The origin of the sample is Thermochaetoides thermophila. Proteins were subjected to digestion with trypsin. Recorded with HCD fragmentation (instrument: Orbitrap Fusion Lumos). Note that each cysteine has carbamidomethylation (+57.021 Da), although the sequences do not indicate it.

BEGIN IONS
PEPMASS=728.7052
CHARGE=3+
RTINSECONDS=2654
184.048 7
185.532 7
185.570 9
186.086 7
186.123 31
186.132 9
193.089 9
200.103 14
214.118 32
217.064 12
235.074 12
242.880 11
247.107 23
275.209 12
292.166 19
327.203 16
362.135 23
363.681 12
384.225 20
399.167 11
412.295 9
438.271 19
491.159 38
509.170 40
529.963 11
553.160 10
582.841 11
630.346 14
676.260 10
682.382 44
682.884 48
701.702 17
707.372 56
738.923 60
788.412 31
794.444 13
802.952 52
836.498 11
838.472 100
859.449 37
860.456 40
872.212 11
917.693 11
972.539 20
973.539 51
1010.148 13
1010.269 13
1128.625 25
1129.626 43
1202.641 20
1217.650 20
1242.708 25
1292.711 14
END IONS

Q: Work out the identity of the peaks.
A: 275.209 -> y2; 438.271 -> y3; 836.498 -> y6; 1292.711 -> y10; 682.382 -> y11++; 738.923 -> y12++; 802.952 -> y13++; 838.472 -> y14++; 362.135 -> b3; 509.170 -> b4; 794.444 -> y13-NH3++; 491.159 -> b4-H2O; 247.107 -> a2; 707.372 -> precursor-CH4SO+++; 682.884 -> y11++ 13C

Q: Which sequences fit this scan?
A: [Gln->pyro-Glu]-QYSM[Oxidation]AQIAELVDREIYKK - 0.99
Looks chimeric with: NVLGVLASAPLEGSK (2+, m/z 727.91): 214.118 -> b2; 327.203 -> b3; 384.225 -> b4; 630.346 -> y6; 788.412 -> y8; 859.449 -> y9; 972.539 -> y10; 1128.625 -> y12